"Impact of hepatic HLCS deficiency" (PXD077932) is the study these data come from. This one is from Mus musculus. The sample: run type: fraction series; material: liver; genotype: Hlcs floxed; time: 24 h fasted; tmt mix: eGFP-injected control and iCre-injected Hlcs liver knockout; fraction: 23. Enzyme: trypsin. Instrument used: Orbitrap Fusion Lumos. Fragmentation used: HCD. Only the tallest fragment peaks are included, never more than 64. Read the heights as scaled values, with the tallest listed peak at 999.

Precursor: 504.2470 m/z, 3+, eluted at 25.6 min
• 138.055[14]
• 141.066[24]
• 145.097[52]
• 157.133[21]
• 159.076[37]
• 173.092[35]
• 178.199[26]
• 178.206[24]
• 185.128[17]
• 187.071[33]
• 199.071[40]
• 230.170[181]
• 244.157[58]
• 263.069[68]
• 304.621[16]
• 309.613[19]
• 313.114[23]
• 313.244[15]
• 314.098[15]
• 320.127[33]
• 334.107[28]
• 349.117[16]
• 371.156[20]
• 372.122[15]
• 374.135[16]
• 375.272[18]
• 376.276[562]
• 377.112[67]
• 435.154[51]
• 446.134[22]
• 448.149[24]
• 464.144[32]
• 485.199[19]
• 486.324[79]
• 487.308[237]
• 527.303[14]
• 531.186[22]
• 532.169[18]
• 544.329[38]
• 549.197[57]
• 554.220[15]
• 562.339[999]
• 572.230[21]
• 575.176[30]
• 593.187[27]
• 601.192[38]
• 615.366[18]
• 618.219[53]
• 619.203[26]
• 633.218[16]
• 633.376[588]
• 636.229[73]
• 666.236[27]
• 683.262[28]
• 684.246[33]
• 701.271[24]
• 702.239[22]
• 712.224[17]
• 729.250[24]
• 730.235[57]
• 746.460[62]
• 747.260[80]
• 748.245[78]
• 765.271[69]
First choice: TAM(+15.99)DNSEIAGEK(+229.16)
Assignment confidence: firm
Chemical formula: C58[13C]4H104N15[15N]O25S
Error: +0.5 ppm
From protein: MICOS complex subunit Mic60 (Immt, Q8CAQ8)
Location: 257-268
Protein's organism: Mus musculus
Fragment ions:
y1	376.276
y3	562.339
y4	633.376
y5	746.460
b2	173.092
b3	320.127
b4	435.154
b5	549.197
b6	636.229
b7	765.271
y2-H2O	487.308
y2-H2O 2+	244.157
y3-H2O	544.329
y4-H2O	615.366
b4-CH4SO	371.156
b5-CH4SO	485.199
b5-H2O	531.186
b5-NH3	532.169
b6-CH4SO	572.230
b6-H2O	618.219
b6-NH3	619.203
b7-CH4SO	701.271
b7-H2O	747.260
b7-NH3	748.245
a2	145.097
int. IA-CO	157.133
int. GE-CO	159.076
int. IA	185.128
int. GE	187.071
int. M(+15.99)D	263.069
int. AM(+15.99)D	334.107
int. M(+15.99)DN	377.112
int. AM(+15.99)DN	448.149
int. M(+15.99)DNS	464.144
cleaved tag	230.170